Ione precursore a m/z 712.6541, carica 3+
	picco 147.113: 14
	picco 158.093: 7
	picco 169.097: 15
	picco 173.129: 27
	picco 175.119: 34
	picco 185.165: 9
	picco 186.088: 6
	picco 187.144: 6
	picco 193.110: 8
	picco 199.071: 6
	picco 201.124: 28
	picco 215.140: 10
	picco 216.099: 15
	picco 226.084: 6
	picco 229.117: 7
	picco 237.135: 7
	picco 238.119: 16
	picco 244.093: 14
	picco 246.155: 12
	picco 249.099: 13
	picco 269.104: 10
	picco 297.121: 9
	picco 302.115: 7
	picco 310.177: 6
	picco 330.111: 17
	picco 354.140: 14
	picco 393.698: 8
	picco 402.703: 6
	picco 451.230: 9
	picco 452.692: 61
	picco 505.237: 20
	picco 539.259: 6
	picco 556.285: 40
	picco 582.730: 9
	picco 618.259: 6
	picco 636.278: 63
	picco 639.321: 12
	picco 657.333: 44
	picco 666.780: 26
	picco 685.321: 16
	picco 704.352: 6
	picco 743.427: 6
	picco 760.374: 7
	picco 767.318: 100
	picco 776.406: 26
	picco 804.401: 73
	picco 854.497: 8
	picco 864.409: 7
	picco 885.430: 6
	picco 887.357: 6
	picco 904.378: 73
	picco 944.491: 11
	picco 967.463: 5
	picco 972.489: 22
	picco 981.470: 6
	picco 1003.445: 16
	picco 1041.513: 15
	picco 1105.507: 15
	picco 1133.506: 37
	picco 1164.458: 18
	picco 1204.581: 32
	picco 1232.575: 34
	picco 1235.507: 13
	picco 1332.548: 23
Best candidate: unknown
Observed mass: 2134.940 Da

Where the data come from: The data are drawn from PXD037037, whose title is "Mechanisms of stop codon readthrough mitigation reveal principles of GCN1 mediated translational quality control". The study covers Caenorhabditis elegans and Homo sapiens. The peptides result from digestion with trypsin. Fragment spectra were generated by HCD and measured on Q Exactive HF.